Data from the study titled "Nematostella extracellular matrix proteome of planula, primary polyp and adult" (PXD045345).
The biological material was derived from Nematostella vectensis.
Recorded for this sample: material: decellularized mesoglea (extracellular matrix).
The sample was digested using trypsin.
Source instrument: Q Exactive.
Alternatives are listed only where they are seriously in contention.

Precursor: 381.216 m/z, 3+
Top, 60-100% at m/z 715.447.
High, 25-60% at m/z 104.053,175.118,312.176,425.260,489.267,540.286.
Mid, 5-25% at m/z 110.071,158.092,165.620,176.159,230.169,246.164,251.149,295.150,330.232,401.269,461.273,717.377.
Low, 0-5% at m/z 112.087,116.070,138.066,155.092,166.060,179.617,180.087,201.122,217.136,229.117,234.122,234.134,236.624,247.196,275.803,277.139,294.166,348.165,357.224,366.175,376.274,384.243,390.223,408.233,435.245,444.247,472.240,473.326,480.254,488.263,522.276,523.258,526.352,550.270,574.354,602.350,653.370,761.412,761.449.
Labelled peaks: 175.12 = y1; 312.18 = y2; 425.26 = y3; 540.29 = y4; 653.37 = y5; 489.27 = b2; 602.35 = b3; 717.38 = b4; 158.09 = y1-NH3; 294.17 = y2-H2O; 295.15 = y2-NH3; 408.23 = y3-NH3; 522.28 = y4-H2O; 523.26 = y4-NH3; 472.24 = b2-NH3; 330.23 = a1; 461.27 = a2; 574.35 = a3; 201.12 = int(ID-CO); 229.12 = int(ID); 251.15 = int(LH); 366.18 = int(DLH); 104.05 = immonium M; 110.07 = immonium H; 112.09 = immonium R-NH3; 230.17 = intact tag
Leading candidate: [TMT6plex]-QMIDLHR (confident)
Matched intensity: 68% | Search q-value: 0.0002